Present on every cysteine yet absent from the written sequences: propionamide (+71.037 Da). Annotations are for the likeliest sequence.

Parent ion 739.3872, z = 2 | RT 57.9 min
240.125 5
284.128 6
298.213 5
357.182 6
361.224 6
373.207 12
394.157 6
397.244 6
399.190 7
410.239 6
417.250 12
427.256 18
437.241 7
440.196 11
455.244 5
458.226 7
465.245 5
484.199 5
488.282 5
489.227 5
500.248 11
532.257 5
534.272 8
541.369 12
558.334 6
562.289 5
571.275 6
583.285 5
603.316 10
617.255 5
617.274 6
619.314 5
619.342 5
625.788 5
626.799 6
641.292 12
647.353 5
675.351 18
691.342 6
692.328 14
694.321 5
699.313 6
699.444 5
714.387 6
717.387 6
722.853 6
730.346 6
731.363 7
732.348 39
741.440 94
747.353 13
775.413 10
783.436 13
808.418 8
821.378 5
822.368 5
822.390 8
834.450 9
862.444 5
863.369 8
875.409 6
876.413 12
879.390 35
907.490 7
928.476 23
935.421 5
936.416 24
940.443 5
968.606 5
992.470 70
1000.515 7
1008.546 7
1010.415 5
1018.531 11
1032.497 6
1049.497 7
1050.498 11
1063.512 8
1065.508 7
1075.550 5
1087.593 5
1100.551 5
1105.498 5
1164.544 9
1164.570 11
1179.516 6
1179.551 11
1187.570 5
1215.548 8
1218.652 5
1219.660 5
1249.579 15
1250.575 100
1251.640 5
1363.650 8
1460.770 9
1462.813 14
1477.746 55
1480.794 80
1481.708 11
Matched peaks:
417.25	y3
488.28	y4
603.32	y5
732.35	y6
879.39	y7
440.20	y7²⁺
992.47	y8
1063.51	y9
532.26	y9²⁺
1164.54	y10
928.48	y8-CH4SO
1100.55	y10-CH4SO
397.24	b4-H2O
1477.75	precursor
Proposed sequence: LLSTALM[+15.9949]EDAEIR [99%]
PTMs: oxidation on M7
Theoretical neutral mass: 1476.7494 Da
Mass error: +7.1 ppm
Protein: Protein EFR3 homolog B (EFR3B, Q9Y2G0)
Protein's organism: Homo sapiens
Neutral mass: 1476.760 Da
Order not shown by the fragments: L1-S3, E11-R13

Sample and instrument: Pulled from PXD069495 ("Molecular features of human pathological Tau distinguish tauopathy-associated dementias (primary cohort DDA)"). The biological material was derived from Homo sapiens. Proteolysis was carried out with trypsin. Acquisition instrument: timsTOF Pro.